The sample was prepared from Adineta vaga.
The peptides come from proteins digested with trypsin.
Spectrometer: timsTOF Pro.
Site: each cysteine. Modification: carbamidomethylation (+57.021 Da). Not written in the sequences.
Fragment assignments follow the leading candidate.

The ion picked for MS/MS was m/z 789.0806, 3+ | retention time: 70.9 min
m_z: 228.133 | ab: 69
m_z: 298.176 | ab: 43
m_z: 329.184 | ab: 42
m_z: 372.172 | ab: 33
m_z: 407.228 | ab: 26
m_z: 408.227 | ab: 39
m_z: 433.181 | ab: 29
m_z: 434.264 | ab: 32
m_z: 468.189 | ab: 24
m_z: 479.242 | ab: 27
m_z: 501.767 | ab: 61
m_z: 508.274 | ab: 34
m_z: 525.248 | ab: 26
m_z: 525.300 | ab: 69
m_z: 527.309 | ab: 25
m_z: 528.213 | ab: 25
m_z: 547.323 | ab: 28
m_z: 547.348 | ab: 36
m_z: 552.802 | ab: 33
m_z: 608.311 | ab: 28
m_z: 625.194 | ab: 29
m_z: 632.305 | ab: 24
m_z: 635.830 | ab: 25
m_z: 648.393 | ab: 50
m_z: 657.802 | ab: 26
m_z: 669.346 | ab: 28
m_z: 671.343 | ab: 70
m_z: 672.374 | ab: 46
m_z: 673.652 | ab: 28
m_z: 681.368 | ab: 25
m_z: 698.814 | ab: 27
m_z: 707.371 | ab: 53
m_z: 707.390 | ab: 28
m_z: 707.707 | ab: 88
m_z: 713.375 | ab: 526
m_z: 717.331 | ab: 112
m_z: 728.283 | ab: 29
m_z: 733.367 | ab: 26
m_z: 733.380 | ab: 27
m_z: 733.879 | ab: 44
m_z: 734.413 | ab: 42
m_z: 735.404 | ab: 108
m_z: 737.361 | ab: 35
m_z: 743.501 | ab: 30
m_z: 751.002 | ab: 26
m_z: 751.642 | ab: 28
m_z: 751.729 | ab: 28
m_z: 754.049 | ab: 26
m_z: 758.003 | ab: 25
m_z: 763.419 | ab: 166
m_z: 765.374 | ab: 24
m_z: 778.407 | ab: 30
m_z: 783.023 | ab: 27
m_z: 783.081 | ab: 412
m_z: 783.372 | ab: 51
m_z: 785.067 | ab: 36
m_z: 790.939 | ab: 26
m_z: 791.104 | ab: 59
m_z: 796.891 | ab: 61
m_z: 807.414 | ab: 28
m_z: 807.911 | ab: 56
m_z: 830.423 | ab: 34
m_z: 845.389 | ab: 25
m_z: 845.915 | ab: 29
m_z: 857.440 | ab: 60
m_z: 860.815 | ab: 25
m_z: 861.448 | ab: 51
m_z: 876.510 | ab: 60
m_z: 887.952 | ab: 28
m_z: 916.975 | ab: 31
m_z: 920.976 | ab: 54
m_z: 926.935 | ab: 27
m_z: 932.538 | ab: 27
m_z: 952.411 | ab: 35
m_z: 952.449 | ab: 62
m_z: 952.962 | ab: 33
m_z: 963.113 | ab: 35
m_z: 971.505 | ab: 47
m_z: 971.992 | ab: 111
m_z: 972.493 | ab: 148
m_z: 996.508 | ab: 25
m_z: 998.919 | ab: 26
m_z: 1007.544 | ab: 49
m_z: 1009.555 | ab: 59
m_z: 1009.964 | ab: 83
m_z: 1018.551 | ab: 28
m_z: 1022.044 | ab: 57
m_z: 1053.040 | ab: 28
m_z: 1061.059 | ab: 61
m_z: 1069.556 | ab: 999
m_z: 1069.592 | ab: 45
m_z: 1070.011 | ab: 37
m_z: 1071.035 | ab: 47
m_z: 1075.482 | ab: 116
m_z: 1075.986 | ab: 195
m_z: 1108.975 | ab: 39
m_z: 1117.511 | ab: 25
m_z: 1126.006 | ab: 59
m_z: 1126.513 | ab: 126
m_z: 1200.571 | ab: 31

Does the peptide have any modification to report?
No, none to report.

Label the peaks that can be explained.
b(2): 228.13
PVT internal: 298.18
VTQ internal: 329.18
b(4)-NH3: 407.23
y(4): 434.26
b(5)-NH3: 508.27
b(5): 525.30
y(5): 547.35
y(6): 648.39
b(12)-NH3++: 671.34
PVTQVF internal: 672.37
y(19)+++: 713.38
y(13)++: 733.88
b(7)-H2O: 734.41
b(7)-NH3: 735.40
y(7): 763.42
precursor-H2O+++: 783.08
y(14)++: 807.41
y(8): 876.51
y(16)++: 920.98
y(17)++: 971.51
y(9): 1007.54
y(19)-NH3++: 1061.06
y(19)++: 1069.56

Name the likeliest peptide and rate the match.
#1 QVPVTQVFSKDEMIDTISVTK (99%)